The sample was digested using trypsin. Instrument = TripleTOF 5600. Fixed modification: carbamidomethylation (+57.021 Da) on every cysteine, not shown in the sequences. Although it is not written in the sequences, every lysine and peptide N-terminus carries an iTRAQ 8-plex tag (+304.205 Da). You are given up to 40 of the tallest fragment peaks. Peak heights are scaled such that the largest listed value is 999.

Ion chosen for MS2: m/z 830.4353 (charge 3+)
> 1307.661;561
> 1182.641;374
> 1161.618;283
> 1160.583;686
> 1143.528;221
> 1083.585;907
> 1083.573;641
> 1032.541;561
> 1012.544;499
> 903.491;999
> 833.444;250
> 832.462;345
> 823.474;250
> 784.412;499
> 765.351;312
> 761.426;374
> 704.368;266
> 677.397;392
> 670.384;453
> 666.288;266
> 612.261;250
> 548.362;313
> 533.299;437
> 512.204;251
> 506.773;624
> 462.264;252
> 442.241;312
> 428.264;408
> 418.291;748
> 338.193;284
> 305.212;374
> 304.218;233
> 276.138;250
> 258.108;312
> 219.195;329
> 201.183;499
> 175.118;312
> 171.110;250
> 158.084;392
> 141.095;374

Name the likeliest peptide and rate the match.
  LHDNVEAVFQEAAEVALSSR [0.99]

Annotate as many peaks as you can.
y1 (175.118); internal QE (258.108); intact tag (305.212); b1 (418.291); y4 (462.264); b6 2+ (506.773); y5 (533.299); b3 (670.384); y7 (761.426); b4 (784.412); y8 (832.462); y9 (903.491); b6 (1012.544); y10 (1032.541); b7 (1083.573); y11 (1160.583); b8 (1182.641); y12 (1307.661)